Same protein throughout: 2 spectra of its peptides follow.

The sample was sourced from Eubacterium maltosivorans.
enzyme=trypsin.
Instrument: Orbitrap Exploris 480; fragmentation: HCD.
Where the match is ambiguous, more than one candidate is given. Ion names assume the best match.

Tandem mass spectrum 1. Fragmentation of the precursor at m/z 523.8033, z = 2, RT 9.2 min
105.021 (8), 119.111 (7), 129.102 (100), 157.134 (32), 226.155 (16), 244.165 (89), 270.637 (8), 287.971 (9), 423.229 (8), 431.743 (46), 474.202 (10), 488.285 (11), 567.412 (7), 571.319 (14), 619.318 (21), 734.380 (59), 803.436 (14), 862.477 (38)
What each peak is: 129.102 [y1-H2O], 244.165 [y2], 734.380 [y7], 431.743 [y8++], 862.477 [y8], 157.134 [a2], 226.155 [y2-H2O], 803.436 [b8], 571.319 [y6], 488.285 [y9++], 423.229 [y8-NH3++]
Call: ALKYNGGVPK (0.99)

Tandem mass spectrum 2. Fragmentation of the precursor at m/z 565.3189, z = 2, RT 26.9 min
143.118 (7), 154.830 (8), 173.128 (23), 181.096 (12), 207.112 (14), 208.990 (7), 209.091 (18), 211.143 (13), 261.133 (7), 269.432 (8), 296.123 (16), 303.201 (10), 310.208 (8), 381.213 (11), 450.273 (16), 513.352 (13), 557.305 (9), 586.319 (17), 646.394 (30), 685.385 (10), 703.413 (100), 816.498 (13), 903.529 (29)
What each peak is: 703.413 [y7], 646.394 [y6], 903.529 [y9], 209.091 [b2-H2O], 450.273 [y4], 296.123 [b3-H2O], 816.498 [y8], 303.201 [y3]
Call: EPSLGPVFGVK (0.90)

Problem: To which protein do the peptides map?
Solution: Formate--tetrahydrofolate ligase (fhs, A0A4P9C900).

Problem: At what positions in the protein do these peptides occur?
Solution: EPSLGPVFGVK (96-106), ALKYNGGVPK (335-344).

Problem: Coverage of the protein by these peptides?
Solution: The peptides cover 21 of the 559 residues, i.e. 4%.